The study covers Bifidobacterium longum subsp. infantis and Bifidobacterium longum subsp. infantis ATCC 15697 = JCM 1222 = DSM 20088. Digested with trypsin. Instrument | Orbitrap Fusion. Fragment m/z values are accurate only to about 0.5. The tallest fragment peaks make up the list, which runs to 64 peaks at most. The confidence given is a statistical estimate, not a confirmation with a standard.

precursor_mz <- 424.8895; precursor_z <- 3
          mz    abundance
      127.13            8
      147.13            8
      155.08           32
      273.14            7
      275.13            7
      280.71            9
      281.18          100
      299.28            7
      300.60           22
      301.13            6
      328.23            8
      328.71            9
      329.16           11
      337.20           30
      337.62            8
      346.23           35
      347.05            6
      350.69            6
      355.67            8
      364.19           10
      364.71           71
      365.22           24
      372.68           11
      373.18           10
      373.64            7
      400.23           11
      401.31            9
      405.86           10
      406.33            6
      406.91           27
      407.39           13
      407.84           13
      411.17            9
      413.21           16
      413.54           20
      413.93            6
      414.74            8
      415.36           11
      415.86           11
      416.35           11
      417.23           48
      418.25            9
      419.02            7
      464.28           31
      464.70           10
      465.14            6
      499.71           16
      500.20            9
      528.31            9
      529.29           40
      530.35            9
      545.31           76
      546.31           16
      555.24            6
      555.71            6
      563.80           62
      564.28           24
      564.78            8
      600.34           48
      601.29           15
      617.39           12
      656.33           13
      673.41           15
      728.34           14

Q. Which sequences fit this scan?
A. KAAEEAQQAAQK
Est. probability: 99%
Lower-ranked matches: nothing close

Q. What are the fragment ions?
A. 147.13 = y(1), 273.14 = y(5) 2+, 275.13 = y(2), 300.60 = b(6) 2+, 328.23 = y(3)-H2O, 329.16 = y(3)-NH3, 337.20 = y(6) 2+, 346.23 = y(3), 355.67 = b(7)-H2O 2+, 364.71 = b(7) 2+, 372.68 = y(7) 2+, 400.23 = b(4), 417.23 = y(4), 418.25 = y(4) isotope, 464.28 = b(9) 2+, 499.71 = b(10) 2+, 528.31 = y(5)-NH3 or y(10)-H2O 2+, 529.29 = b(5), 530.35 = b(5) isotope, 545.31 = y(5), 546.31 = y(5) isotope, 563.80 = b(11) 2+, 600.34 = b(6), 601.29 = b(6) isotope, 656.33 = y(6)-NH3, 673.41 = y(6), 728.34 = b(7)

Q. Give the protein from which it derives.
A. Allergen V5/Tpx-1 family protein (Blon_1259, B7GRB7, Bifidobacterium longum), residues 614 to 625.

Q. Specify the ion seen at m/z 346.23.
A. That's y(3) at m/z 346.23, in other words the last 3 residues (AQK), charge 1+.